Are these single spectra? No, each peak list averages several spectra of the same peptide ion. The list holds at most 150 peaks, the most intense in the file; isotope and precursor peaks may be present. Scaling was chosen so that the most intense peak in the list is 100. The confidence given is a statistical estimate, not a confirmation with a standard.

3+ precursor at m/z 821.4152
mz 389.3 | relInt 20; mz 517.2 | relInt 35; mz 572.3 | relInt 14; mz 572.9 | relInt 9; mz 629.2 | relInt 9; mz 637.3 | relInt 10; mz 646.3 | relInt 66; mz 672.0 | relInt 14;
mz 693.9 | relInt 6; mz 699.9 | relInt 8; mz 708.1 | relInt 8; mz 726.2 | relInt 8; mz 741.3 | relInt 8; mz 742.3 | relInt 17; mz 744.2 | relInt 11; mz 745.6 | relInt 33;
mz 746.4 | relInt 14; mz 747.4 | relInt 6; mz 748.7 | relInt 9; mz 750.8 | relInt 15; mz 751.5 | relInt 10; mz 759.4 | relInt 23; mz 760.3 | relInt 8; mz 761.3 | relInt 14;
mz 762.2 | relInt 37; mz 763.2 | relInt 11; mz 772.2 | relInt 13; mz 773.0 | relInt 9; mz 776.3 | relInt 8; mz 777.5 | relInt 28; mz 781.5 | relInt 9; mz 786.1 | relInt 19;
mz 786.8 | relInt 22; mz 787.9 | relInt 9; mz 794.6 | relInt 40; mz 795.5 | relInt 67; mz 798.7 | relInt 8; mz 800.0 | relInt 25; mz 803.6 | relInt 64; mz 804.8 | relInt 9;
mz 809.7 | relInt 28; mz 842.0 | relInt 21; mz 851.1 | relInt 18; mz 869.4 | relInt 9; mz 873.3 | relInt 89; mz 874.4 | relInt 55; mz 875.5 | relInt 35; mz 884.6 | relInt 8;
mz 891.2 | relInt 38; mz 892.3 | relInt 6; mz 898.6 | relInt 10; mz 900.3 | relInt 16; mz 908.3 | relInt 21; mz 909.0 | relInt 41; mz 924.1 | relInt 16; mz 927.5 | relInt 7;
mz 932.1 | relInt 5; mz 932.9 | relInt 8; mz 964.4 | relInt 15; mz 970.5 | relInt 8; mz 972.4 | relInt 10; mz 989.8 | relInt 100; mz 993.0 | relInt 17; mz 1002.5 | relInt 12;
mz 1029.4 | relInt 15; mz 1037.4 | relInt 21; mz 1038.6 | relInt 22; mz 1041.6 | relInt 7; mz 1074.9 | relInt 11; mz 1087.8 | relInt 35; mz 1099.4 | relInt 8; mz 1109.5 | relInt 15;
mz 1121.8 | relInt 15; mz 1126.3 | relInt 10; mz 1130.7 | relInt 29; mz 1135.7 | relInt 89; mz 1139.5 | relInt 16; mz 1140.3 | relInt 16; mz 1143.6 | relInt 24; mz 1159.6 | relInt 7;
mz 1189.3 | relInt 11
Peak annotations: 891.2 is y9; 794.6 is y16²⁺; 851.1 is y17²⁺; 762.2 is b7; 1087.8 is b10; 989.8 is b19²⁺; 970.5 is b9-H2O; 1135.7 is b23-H2O²⁺; 763.2 is b7 isotope; 892.3 is y9 isotope
Leading candidate: GQQADYVIIVGLQEGSDGFPAAAR - 0.90
Modified residues: none
Protein match: DNA helicase IV (helD, P15038)
Protein's organism: Escherichia coli

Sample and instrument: Taxon: Escherichia coli. Frag. method: CID. Fragment masses are of low resolution, good to about 0.5 m/z.